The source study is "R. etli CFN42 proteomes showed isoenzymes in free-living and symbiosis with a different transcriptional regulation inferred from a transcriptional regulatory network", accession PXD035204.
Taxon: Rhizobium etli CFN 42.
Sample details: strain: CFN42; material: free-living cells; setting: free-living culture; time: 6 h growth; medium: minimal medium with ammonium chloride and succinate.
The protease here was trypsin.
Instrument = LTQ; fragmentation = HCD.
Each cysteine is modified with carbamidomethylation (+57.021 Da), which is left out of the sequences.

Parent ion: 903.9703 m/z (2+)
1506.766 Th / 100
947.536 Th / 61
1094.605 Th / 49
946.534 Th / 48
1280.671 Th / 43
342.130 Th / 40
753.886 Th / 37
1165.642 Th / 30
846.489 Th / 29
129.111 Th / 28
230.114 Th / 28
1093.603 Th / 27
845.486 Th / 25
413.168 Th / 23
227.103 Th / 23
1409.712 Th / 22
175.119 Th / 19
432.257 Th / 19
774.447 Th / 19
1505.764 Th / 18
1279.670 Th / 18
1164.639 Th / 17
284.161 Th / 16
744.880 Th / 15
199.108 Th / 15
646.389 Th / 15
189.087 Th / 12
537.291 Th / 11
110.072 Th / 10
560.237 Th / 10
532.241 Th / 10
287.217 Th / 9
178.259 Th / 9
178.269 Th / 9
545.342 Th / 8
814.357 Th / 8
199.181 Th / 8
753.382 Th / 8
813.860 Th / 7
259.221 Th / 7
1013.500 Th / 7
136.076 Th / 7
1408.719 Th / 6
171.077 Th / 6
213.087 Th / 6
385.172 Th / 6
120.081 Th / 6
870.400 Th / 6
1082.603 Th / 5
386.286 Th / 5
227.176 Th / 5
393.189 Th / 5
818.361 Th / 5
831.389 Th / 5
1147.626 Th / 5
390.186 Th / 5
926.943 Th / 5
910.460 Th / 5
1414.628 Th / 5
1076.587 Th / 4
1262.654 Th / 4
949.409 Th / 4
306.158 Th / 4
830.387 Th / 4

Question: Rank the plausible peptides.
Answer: STIPEDAFTAQTLGTVR
Confidence: 99%

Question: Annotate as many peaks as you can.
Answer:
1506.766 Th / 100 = n/a
947.536 Th / 61 = n/a
1094.605 Th / 49 = n/a
946.534 Th / 48 = y9
1280.671 Th / 43 = n/a
342.130 Th / 40 = int PED
753.886 Th / 37 = n/a
1165.642 Th / 30 = n/a
846.489 Th / 29 = n/a
129.111 Th / 28 = n/a
230.114 Th / 28 = n/a
1093.603 Th / 27 = y10
845.486 Th / 25 = y8
413.168 Th / 23 = int PEDA
227.103 Th / 23 = n/a
1409.712 Th / 22 = n/a
175.119 Th / 19 = y1
432.257 Th / 19 = y4
774.447 Th / 19 = y7
1505.764 Th / 18 = y14
1279.670 Th / 18 = y12
1164.639 Th / 17 = y11
284.161 Th / 16 = b3-H2O
744.880 Th / 15 = n/a
199.108 Th / 15 = n/a
646.389 Th / 15 = y6
189.087 Th / 12 = b2
537.291 Th / 11 = n/a
110.072 Th / 10 = n/a
560.237 Th / 10 = int PEDAF
532.241 Th / 10 = n/a
287.217 Th / 9 = n/a
178.259 Th / 9 = n/a
178.269 Th / 9 = n/a
545.342 Th / 8 = y5
814.357 Th / 8 = n/a
199.181 Th / 8 = n/a
753.382 Th / 8 = y14++
813.860 Th / 7 = n/a
259.221 Th / 7 = n/a
1013.500 Th / 7 = n/a
136.076 Th / 7 = n/a
1408.719 Th / 6 = y13
171.077 Th / 6 = b2-H2O
213.087 Th / 6 = n/a
385.172 Th / 6 = n/a
120.081 Th / 6 = Imm-F
870.400 Th / 6 = n/a
1082.603 Th / 5 = n/a
386.286 Th / 5 = n/a
227.176 Th / 5 = n/a
393.189 Th / 5 = n/a
818.361 Th / 5 = n/a
831.389 Th / 5 = n/a
1147.626 Th / 5 = n/a
390.186 Th / 5 = n/a
926.943 Th / 5 = n/a
910.460 Th / 5 = n/a
1414.628 Th / 5 = n/a
1076.587 Th / 4 = n/a
1262.654 Th / 4 = n/a
949.409 Th / 4 = n/a
306.158 Th / 4 = n/a
830.387 Th / 4 = n/a

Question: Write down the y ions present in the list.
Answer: y1, y4, y5, y6, y7, y8, y9, y10, y11, y12, y13 and y14.